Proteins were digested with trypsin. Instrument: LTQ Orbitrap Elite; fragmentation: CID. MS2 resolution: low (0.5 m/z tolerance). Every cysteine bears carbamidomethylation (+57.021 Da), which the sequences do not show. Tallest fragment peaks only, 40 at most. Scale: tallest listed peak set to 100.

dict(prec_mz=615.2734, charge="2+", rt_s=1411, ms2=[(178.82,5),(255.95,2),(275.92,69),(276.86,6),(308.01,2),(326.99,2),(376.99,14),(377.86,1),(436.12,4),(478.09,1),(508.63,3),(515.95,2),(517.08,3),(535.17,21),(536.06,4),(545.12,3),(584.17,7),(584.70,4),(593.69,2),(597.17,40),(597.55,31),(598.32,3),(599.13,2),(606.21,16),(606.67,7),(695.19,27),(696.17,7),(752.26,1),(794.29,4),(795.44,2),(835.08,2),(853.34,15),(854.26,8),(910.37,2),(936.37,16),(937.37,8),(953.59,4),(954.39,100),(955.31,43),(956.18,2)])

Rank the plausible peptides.
AHVQVCGTTPC
Match probability: 0.99

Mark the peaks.
954.39 b9
275.92 y2
955.31 b9 M+1
695.19 y6 or b6
535.17 b5 or y5
936.37 b9-H2O
606.21 precursor-H2O++
853.34 b8
376.99 y3
854.26 b8 M+1
178.82 y1
436.12 b4
794.29 y7
308.01 b3
795.44 y7 M+1
377.86 y3 M+1
752.26 b7
478.09 y4

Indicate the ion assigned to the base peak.
What appears at m/z 954.39 is b9, namely the first 9 residues (AHVQVCGTT), charge 1+.